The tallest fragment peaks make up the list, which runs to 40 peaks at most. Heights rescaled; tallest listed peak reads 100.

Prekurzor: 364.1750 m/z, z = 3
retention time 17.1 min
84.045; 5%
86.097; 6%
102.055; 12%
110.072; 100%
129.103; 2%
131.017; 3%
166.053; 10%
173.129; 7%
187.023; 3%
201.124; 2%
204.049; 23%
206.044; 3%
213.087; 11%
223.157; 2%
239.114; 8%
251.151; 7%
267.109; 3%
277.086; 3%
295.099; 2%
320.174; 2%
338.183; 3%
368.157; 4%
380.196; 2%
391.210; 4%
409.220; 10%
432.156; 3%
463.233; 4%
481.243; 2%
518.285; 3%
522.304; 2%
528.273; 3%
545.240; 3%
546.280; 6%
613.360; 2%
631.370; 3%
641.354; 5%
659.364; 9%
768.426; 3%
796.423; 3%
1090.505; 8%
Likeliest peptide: HTVAHIHEM[+15.9949]
ID confidence: very strong
Other candidates: -
Modified residues: oxidation on M9 | Precursor mass error: +0.6 ppm | Intensity explained: 84% | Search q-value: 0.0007 | Measured neutral mass: 1089.503 Da | Stretches of unproven order: H1-T2
Annotation: immonium E-H2O (84.045); immonium L/I (86.097); immonium E (102.055); immonium H (110.072); y1 (166.053); internal TV-CO (173.129); internal TV (201.124); internal HI-CO (223.157); b2 (239.114); internal HI (251.151); internal HE (267.109); y2-H2O (277.086); y2 (295.099); b3-H2O (320.174); b3 (338.183); y3-CH4SO (368.157); internal IHE (380.196); b4-H2O (391.210); b4 (409.220); y3 (432.156); b8++ (463.233); y4-CH4SO (481.243); a5 (518.285); b5-H2O (528.273); y4 (545.240); b5 (546.280); a6 (631.370); b6-H2O (641.354); b6 (659.364); a7 (768.426); b7 (796.423); parent (1090.505)

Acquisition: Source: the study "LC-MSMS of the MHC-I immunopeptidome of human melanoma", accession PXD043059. Material from Homo sapiens was analysed. Conditions of this sample: extract: MHC class I immunoprecipitated peptides. No enzymatic digestion preceded the measurement of these peptides. Note that the instrument was orbitrap.